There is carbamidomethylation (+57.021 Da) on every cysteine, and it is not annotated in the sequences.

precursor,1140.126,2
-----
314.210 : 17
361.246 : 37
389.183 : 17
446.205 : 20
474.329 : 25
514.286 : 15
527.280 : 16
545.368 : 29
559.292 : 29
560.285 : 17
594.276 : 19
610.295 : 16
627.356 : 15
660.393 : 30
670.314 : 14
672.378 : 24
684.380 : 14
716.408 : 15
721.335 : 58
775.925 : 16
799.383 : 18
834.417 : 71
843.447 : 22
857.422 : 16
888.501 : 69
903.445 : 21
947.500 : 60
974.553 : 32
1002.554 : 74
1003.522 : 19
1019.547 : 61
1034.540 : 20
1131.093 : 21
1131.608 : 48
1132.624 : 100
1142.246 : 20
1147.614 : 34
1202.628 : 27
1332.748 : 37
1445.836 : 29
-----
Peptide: FQGPYQILSLLMDIDALITK
How sure: high, 99%
Modifications: none
Intensity explained: 67%
Cleavages seen: 12 of 19
Measured neutral mass: 2278.237 Da
Order not fixed by the main ion series: F1-Q2, G3-Q6, D13-I14, I18-K20
Fragment ions:
  314.21 internal ILS
  361.25 y3
  389.18 internal PYQ
  446.21 internal QGPY
  474.33 y4
  545.37 y5
  660.39 y6
  721.34 b6
  834.42 b7
  888.50 y8
  947.50 b8
  1002.55 y18++
  1019.55 y9
  1034.54 b9
  1131.61 prec-NH3++
  1132.62 y10
  1147.61 b10
  1332.75 y12
  1445.84 y13

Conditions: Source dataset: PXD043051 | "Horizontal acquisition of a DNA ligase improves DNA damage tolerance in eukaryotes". Sample origin: Adineta vaga. Experimental condition: material: whole animal soluble protein extract. The enzyme used for digestion was trypsin. Run on timsTOF Pro.